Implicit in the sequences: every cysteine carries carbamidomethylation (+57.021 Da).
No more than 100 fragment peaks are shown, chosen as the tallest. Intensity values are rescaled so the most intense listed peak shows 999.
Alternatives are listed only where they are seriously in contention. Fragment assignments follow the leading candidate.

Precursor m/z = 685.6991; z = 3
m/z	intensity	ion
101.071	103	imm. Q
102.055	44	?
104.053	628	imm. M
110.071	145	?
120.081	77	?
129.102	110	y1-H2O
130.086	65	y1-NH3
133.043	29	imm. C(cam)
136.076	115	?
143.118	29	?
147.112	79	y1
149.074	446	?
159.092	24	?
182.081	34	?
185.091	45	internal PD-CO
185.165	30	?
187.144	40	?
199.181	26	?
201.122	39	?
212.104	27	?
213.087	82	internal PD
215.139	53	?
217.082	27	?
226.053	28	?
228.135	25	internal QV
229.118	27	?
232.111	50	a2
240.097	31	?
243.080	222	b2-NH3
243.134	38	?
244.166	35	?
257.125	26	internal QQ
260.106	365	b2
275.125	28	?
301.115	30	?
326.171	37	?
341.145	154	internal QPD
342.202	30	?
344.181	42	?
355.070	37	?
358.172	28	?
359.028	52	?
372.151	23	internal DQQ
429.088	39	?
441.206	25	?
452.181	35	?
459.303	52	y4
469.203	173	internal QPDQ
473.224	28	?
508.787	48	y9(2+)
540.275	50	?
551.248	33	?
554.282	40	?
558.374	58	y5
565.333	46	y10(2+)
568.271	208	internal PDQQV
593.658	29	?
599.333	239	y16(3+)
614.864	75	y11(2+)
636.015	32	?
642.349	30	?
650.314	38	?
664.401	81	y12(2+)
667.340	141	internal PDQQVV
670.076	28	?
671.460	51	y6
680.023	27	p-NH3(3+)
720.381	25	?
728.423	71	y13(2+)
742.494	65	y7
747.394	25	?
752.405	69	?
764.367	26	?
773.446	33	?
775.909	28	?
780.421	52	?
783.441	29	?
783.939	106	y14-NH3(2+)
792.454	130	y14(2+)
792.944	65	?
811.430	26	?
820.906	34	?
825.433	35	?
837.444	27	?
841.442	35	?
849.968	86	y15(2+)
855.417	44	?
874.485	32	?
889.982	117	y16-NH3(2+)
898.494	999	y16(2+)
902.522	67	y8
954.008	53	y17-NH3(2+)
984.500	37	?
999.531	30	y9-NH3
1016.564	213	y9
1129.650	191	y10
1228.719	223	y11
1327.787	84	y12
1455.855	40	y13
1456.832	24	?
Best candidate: MQPDQQVVINCAIVRGVK [secure, 99%]
Modifications: only the fixed ones; Theoretical neutral mass: 2054.0765 Da; Precursor error: -0.5 ppm; Intensity explained: 68%; Backbone bonds with an ion: 14 of 17; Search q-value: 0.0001; Organism: Homo sapiens; Measured neutral mass: 2054.075 Da; Order not fixed by the main ion series: M1-Q2, R15-V17

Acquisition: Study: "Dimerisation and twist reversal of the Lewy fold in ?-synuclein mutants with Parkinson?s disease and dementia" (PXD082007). The sample was obtained from Homo sapiens. Sample conditions: material: brain; extract: sarkosyl-insoluble fraction; method: label-free LC-MS/MS, Q Exactive Plus. The peptides result from digestion with trypsin. Fragmentation technique: HCD.